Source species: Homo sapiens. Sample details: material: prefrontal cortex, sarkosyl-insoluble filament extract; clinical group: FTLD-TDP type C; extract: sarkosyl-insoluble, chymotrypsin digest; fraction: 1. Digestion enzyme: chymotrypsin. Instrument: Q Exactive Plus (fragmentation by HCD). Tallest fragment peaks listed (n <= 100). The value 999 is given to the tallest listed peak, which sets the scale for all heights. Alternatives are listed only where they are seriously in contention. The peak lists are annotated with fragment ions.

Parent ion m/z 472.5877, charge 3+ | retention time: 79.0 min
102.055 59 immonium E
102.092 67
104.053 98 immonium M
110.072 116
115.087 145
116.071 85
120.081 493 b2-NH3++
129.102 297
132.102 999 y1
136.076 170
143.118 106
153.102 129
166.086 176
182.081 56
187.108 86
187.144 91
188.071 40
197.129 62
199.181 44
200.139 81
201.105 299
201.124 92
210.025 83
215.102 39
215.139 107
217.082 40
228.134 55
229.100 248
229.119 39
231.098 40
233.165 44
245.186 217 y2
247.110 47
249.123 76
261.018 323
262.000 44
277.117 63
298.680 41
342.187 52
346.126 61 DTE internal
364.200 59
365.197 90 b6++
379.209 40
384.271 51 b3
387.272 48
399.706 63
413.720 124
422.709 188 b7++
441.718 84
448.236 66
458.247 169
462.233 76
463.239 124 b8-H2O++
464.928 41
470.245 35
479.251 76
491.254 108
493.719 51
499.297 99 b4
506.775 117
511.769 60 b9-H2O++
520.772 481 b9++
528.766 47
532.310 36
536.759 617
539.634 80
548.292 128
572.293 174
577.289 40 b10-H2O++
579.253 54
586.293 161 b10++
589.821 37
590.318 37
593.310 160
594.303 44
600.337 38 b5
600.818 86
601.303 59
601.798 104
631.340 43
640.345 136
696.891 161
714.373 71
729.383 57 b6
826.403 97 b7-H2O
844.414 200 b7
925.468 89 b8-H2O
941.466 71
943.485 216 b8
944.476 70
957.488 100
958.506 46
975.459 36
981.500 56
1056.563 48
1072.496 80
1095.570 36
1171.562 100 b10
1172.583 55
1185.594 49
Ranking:
#1 RVKDTEDVPMIL, probability 0.99
Formula: C61H106N16O20S
Monoisotopic mass: 1414.7490 Da
Explained intensity: 35%
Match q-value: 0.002
Source protein: Ras-related protein Rap-1A (RAP1A, P62834)
Neutral mass: 1414.741 Da